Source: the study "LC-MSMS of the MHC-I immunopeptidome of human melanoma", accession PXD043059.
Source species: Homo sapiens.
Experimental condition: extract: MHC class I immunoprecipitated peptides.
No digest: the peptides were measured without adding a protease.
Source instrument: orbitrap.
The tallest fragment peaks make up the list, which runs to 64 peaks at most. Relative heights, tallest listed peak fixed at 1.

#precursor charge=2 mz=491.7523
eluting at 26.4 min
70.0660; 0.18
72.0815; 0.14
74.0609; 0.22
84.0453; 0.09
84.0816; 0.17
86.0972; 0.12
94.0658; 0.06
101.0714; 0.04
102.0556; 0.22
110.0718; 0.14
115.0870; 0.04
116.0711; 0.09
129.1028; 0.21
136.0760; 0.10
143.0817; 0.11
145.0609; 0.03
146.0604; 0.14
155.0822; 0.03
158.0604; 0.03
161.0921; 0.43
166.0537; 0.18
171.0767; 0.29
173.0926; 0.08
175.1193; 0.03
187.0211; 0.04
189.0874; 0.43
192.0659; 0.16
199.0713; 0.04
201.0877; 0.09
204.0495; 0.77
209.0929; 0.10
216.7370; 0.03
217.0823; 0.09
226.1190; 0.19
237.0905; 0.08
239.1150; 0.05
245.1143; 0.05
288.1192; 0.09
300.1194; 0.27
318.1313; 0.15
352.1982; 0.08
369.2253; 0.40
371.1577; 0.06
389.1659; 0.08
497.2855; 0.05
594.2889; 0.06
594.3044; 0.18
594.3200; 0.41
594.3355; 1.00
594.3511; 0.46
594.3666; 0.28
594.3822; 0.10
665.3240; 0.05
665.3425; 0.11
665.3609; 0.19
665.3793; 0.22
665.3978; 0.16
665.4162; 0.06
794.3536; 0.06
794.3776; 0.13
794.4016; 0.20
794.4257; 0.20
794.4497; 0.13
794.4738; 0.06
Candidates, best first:
#1 TSEAPQPPR, secure, 99%
PTMs: none
Chemical formula: C41H67N13O15
Mass error: +2.1 ppm
Cleavages seen: 6 of 8
Protein's organism: Homo sapiens
Measured neutral mass: 981.490 Da
Residues the ladder does not order: T1-S2
Ions assigned: immonium P = 70.0660 | a1 = 74.0609 | immonium E-H2O = 84.0453 | immonium Q = 101.0714 | immonium E = 102.0556 | a2 = 161.0921 | b2-H2O = 171.0767 | y1 = 175.1193 | b2 = 189.0874 | internal-SEA = 288.1192 | b3-H2O = 300.1194 | b3 = 318.1313 | y3-NH3 = 352.1982 | y3 = 369.2253 | b4-H2O = 371.1577 | b4 = 389.1659 | y4 = 497.2855 | y5 = 594.3355 | y6 = 665.3793 | y7 = 794.4257